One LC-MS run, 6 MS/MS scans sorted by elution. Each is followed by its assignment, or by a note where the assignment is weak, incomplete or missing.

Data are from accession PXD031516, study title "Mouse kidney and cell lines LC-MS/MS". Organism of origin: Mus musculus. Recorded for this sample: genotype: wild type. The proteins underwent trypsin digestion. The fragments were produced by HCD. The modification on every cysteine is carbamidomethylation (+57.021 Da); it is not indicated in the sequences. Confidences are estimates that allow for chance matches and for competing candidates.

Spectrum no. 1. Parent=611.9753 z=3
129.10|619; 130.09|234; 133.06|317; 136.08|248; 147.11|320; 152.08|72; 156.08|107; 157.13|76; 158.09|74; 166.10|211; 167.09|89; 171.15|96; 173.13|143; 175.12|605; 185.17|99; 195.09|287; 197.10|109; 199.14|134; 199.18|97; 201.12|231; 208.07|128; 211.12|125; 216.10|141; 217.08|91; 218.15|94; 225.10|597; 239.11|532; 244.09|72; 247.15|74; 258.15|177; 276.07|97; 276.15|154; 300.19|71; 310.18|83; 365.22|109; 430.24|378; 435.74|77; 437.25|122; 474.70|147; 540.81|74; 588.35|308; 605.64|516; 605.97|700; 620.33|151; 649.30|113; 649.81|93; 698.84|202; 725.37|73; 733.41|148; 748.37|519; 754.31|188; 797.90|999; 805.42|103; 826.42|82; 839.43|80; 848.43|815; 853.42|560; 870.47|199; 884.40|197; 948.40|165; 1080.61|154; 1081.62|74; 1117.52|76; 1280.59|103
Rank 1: SHSEAQNPLHLSTGVEK (strong)
PTMs: none; Neutral mass: 1832.904 Da; Residues the ladder does not order: S1-H2, S3-N7, P8-L9, S12-E16
Assigned peaks:
129.10|619 "y1-18"; 130.09|234 "y1-17"; 133.06|317 "?"; 136.08|248 "?"; 147.11|320 "y1"; 152.08|72 "?"; 156.08|107 "?"; 157.13|76 "?"; 158.09|74 "?"; 166.10|211 "?"; 167.09|89 "?"; 171.15|96 "?"; 173.13|143 "?"; 175.12|605 "?"; 185.17|99 "?"; 195.09|287 "?"; 197.10|109 "a2"; 199.14|134 "?"; 199.18|97 "?"; 201.12|231 "?"; 208.07|128 "?"; 211.12|125 "?"; 216.10|141 "?"; 217.08|91 "?"; 218.15|94 "?"; 225.10|597 "b2"; 239.11|532 "?"; 244.09|72 "?"; 247.15|74 "?"; 258.15|177 "y2-18"; 276.07|97 "?"; 276.15|154 "?"; 300.19|71 "?"; 310.18|83 "?"; 365.22|109 "?"; 430.24|378 "?"; 435.74|77 "y8^2"; 437.25|122 "?"; 474.70|147 "?"; 540.81|74 "y10^2"; 588.35|308 "?"; 605.64|516 "?"; 605.97|700 "prec-18^3"; 620.33|151 "y6"; 649.30|113 "?"; 649.81|93 "?"; 698.84|202 "?"; 725.37|73 "?"; 733.41|148 "y7"; 748.37|519 "?"; 754.31|188 "b7"; 797.90|999 "?"; 805.42|103 "y15^2"; 826.42|82 "?"; 839.43|80 "?"; 848.43|815 "?"; 853.42|560 "?"; 870.47|199 "y8"; 884.40|197 "?"; 948.40|165 "?"; 1080.61|154 "y10"; 1081.62|74 "?"; 1117.52|76 "?"; 1280.59|103 "?"

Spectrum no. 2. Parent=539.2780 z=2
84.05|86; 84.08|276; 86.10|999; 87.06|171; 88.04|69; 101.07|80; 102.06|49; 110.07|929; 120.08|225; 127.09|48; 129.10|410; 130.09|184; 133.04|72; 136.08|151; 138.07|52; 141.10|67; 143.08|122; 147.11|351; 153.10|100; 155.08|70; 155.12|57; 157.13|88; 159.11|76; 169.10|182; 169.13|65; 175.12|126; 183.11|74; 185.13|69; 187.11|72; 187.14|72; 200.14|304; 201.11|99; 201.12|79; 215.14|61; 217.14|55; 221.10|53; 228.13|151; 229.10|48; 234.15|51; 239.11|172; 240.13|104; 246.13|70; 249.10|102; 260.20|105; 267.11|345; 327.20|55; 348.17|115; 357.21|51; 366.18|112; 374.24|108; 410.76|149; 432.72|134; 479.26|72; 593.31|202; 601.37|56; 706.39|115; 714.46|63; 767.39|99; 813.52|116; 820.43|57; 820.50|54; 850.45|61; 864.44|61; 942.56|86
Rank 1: AAAPGLVCYR (moderate)
Neutral mass: 1076.541 Da
Assigned peaks:
84.05|86 "?"; 84.08|276 "?"; 86.10|999 "Imm-L/I"; 87.06|171 "?"; 88.04|69 "?"; 101.07|80 "?"; 102.06|49 "?"; 110.07|929 "?"; 120.08|225 "?"; 127.09|48 "?"; 129.10|410 "?"; 130.09|184 "?"; 133.04|72 "Imm-C(cam)"; 136.08|151 "Imm-Y"; 138.07|52 "?"; 141.10|67 "?"; 143.08|122 "b2"; 147.11|351 "?"; 153.10|100 "?"; 155.08|70 "?"; 155.12|57 "?"; 157.13|88 "?"; 159.11|76 "?"; 169.10|182 "?"; 169.13|65 "?"; 175.12|126 "y1"; 183.11|74 "?"; 185.13|69 "?"; 187.11|72 "?"; 187.14|72 "?"; 200.14|304 "?"; 201.11|99 "?"; 201.12|79 "?"; 215.14|61 "?"; 217.14|55 "?"; 221.10|53 "?"; 228.13|151 "?"; 229.10|48 "?"; 234.15|51 "?"; 239.11|172 "?"; 240.13|104 "?"; 246.13|70 "?"; 249.10|102 "?"; 260.20|105 "?"; 267.11|345 "?"; 327.20|55 "?"; 348.17|115 "?"; 357.21|51 "?"; 366.18|112 "?"; 374.24|108 "?"; 410.76|149 "?"; 432.72|134 "y7^2"; 479.26|72 "?"; 593.31|202 "?"; 601.37|56 "?"; 706.39|115 "?"; 714.46|63 "?"; 767.39|99 "y6"; 813.52|116 "?"; 820.43|57 "?"; 820.50|54 "?"; 850.45|61 "?"; 864.44|61 "y7"; 942.56|86 "?"

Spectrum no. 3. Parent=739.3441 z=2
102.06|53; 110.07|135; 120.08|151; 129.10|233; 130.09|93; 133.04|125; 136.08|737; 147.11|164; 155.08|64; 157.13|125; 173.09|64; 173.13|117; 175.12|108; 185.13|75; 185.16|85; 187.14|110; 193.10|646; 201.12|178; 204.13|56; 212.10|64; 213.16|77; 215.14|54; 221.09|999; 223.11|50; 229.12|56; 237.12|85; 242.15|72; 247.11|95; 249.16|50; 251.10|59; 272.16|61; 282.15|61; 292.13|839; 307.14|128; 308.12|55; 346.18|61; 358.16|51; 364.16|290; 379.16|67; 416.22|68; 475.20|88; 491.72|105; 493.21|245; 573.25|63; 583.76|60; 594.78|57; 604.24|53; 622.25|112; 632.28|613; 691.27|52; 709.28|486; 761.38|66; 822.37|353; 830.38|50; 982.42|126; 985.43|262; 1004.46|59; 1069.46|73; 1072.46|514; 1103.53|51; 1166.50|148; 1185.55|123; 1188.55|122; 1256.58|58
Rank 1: GYALSYLSEEGCK via the M+1 peak (strong)
PTMs: only the fixed ones; Neutral mass: 1476.674 Da (M+1 peak); Residues the ladder does not order: G1-Y2
Assigned peaks:
102.06|53 "Imm-E"; 110.07|135 "?"; 120.08|151 "?"; 129.10|233 "y1-18"; 130.09|93 "y1-17"; 133.04|125 "Imm-C(cam)"; 136.08|737 "Imm-Y"; 147.11|164 "y1"; 155.08|64 "?"; 157.13|125 "internal AL-28"; 173.09|64 "?"; 173.13|117 "internal LS-28"; 175.12|108 "?"; 185.13|75 "internal AL"; 185.16|85 "?"; 187.14|110 "?"; 193.10|646 "a2"; 201.12|178 "internal LS"; 204.13|56 "?"; 212.10|64 "?"; 213.16|77 "?"; 215.14|54 "?"; 221.09|999 "b2"; 223.11|50 "internal SY-28"; 229.12|56 "?"; 237.12|85 "?"; 242.15|72 "?"; 247.11|95 "?"; 249.16|50 "?"; 251.10|59 "internal SY"; 272.16|61 "internal ALS"; 282.15|61 "?"; 292.13|839 "b3"; 307.14|128 "y2"; 308.12|55 "?"; 346.18|61 "?"; 358.16|51 "?"; 364.16|290 "y3"; 379.16|67 "?"; 416.22|68 "?"; 475.20|88 "y4-18"; 491.72|105 "?"; 493.21|245 "y4"; 573.25|63 "?"; 583.76|60 "?"; 594.78|57 "?"; 604.24|53 "y5-18"; 622.25|112 "y5"; 632.28|613 "?"; 691.27|52 "y6-18"; 709.28|486 "y6"; 761.38|66 "?"; 822.37|353 "y7"; 830.38|50 "?"; 982.42|126 "?"; 985.43|262 "y8"; 1004.46|59 "?"; 1069.46|73 "?"; 1072.46|514 "y9"; 1103.53|51 "?"; 1166.50|148 "?"; 1185.55|123 "y10"; 1188.55|122 "?"; 1256.58|58 "y11"

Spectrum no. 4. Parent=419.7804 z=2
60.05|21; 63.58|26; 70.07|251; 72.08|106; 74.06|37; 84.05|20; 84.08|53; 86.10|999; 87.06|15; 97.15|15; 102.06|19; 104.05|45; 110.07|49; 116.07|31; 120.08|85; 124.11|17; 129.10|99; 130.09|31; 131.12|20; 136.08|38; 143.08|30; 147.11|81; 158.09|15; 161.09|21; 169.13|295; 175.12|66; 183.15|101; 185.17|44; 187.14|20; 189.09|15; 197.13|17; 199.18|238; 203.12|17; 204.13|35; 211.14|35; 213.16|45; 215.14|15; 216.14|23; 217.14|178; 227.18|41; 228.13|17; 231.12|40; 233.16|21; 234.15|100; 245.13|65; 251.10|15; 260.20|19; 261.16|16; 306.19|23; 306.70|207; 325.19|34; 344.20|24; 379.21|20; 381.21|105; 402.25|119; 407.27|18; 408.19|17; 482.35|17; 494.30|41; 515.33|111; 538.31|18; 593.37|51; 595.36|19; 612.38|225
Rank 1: LLPLNIR (strong); or LLPLQVR (very weak)
Different peptides fit this precursor.
PTMs: none; Neutral mass: 837.546 Da; Residues the ladder does not order: N5-I6
Assigned peaks for the leading candidate:
60.05|21 "?"; 63.58|26 "?"; 70.07|251 "Imm-P"; 72.08|106 "?"; 74.06|37 "?"; 84.05|20 "?"; 84.08|53 "?"; 86.10|999 "Imm-L/I"; 87.06|15 "Imm-N"; 97.15|15 "?"; 102.06|19 "?"; 104.05|45 "?"; 110.07|49 "?"; 116.07|31 "?"; 120.08|85 "?"; 124.11|17 "?"; 129.10|99 "?"; 130.09|31 "?"; 131.12|20 "?"; 136.08|38 "?"; 143.08|30 "?"; 147.11|81 "?"; 158.09|15 "y1-17"; 161.09|21 "?"; 169.13|295 "?"; 175.12|66 "y1"; 183.15|101 "internal LP-28"; 185.17|44 "?"; 187.14|20 "?"; 189.09|15 "?"; 197.13|17 "?"; 199.18|238 "a2"; 203.12|17 "?"; 204.13|35 "?"; 211.14|35 "internal LP"; 213.16|45 "?"; 215.14|15 "?"; 216.14|23 "?"; 217.14|178 "?"; 227.18|41 "b2"; 228.13|17 "internal LN"; 231.12|40 "?"; 233.16|21 "?"; 234.15|100 "?"; 245.13|65 "?"; 251.10|15 "?"; 260.20|19 "?"; 261.16|16 "?"; 306.19|23 "?"; 306.70|207 "y5^2"; 325.19|34 "internal PLN"; 344.20|24 "?"; 379.21|20 "?"; 381.21|105 "?"; 402.25|119 "y3"; 407.27|18 "?"; 408.19|17 "?"; 482.35|17 "?"; 494.30|41 "?"; 515.33|111 "y4"; 538.31|18 "?"; 593.37|51 "?"; 595.36|19 "y5-17"; 612.38|225 "y5"

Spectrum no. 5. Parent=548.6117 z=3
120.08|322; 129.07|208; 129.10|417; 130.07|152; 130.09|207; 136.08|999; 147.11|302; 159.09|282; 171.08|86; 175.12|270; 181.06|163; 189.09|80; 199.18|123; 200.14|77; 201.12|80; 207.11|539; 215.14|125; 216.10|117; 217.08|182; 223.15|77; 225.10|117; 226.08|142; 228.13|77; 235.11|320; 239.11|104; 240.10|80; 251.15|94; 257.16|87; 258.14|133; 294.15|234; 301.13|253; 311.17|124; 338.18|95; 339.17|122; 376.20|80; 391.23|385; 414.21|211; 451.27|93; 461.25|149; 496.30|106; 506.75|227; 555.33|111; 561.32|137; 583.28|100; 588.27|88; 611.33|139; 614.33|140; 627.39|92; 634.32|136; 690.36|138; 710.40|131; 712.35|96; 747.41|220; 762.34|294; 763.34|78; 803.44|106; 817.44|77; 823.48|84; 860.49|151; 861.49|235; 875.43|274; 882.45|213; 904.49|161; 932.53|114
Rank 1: QNILYHLGEDWQK (very strong)
PTMs: none; Neutral mass: 1642.813 Da; Residues the ladder does not order: Q1-L4, G8-D10, W11-Q12
Assigned peaks:
120.08|322 "?"; 129.07|208 "?"; 129.10|417 "y1-18"; 130.07|152 "?"; 130.09|207 "y1-17"; 136.08|999 "Imm-Y"; 147.11|302 "y1"; 159.09|282 "Imm-W"; 171.08|86 "?"; 175.12|270 "?"; 181.06|163 "?"; 189.09|80 "?"; 199.18|123 "?"; 200.14|77 "?"; 201.12|80 "?"; 207.11|539 "?"; 215.14|125 "?"; 216.10|117 "?"; 217.08|182 "?"; 223.15|77 "?"; 225.10|117 "b2-18"; 226.08|142 "b2-17"; 228.13|77 "?"; 235.11|320 "?"; 239.11|104 "?"; 240.10|80 "?"; 251.15|94 "?"; 257.16|87 "y2-18"; 258.14|133 "y2-17"; 294.15|234 "?"; 301.13|253 "?"; 311.17|124 "?"; 338.18|95 "b3-18"; 339.17|122 "b3-17"; 376.20|80 "b6-18^2"; 391.23|385 "?"; 414.21|211 "internal LYH"; 451.27|93 "b4-18"; 461.25|149 "y3"; 496.30|106 "?"; 506.75|227 "y8^2"; 555.33|111 "?"; 561.32|137 "?"; 583.28|100 "b10-18^2"; 588.27|88 "y9^2"; 611.33|139 "?"; 614.33|140 "b5-18"; 627.39|92 "?"; 634.32|136 "?"; 690.36|138 "?"; 710.40|131 "?"; 712.35|96 "?"; 747.41|220 "?"; 762.34|294 "y6"; 763.34|78 "?"; 803.44|106 "?"; 817.44|77 "?"; 823.48|84 "?"; 860.49|151 "?"; 861.49|235 "?"; 875.43|274 "y7"; 882.45|213 "?"; 904.49|161 "?"; 932.53|114 "?"
Apparently also in the isolation window: YAILNEPFK [z=2] - b2 = 235.11, y3 = 391.23, y5 = 634.32, y6 = 747.41, y7 = 860.49

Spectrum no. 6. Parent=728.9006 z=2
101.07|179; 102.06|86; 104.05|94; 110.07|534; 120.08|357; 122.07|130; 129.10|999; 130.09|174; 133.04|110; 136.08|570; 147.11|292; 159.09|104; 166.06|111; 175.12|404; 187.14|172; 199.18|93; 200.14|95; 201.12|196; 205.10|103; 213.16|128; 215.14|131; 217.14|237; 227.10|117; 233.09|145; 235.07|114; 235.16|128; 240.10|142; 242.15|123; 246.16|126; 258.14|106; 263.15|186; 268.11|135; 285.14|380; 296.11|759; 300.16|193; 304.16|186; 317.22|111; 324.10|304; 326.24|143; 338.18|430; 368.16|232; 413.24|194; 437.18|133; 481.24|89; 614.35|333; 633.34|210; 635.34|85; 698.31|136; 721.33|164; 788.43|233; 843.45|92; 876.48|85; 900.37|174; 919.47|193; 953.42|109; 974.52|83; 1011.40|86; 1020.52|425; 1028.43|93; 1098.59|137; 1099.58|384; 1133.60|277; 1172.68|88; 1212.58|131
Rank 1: FHGQFLLPELQK (strong)
PTMs: none; Neutral mass: 1455.787 Da; Residues the ladder does not order: F1-H2, G3-L7, P8-Q11
Assigned peaks:
101.07|179 "Imm-Q"; 102.06|86 "Imm-E"; 104.05|94 "?"; 110.07|534 "Imm-H"; 120.08|357 "Imm-F"; 122.07|130 "?"; 129.10|999 "y1-18"; 130.09|174 "y1-17"; 133.04|110 "?"; 136.08|570 "?"; 147.11|292 "y1"; 159.09|104 "?"; 166.06|111 "?"; 175.12|404 "?"; 187.14|172 "?"; 199.18|93 "?"; 200.14|95 "?"; 201.12|196 "?"; 205.10|103 "?"; 213.16|128 "?"; 215.14|131 "?"; 217.14|237 "?"; 227.10|117 "?"; 233.09|145 "?"; 235.07|114 "?"; 235.16|128 "?"; 240.10|142 "?"; 242.15|123 "?"; 246.16|126 "?"; 258.14|106 "y2-17"; 263.15|186 "?"; 268.11|135 "?"; 285.14|380 "b2"; 296.11|759 "?"; 300.16|193 "?"; 304.16|186 "?"; 317.22|111 "?"; 324.10|304 "?"; 326.24|143 "?"; 338.18|430 "?"; 368.16|232 "?"; 413.24|194 "?"; 437.18|133 "?"; 481.24|89 "?"; 614.35|333 "y5"; 633.34|210 "?"; 635.34|85 "?"; 698.31|136 "?"; 721.33|164 "?"; 788.43|233 "?"; 843.45|92 "b7"; 876.48|85 "?"; 900.37|174 "?"; 919.47|193 "?"; 953.42|109 "?"; 974.52|83 "?"; 1011.40|86 "?"; 1020.52|425 "?"; 1028.43|93 "?"; 1098.59|137 "?"; 1099.58|384 "?"; 1133.60|277 "?"; 1172.68|88 "y10"; 1212.58|131 "?"
Apparently also in the isolation window: CYLTMTQALEAR [z=2] - y1 = 175.12, y2 = 246.16, b2 = 324.10, y7 = 788.43, y8 = 919.47, y9 = 1020.52, y10 = 1133.60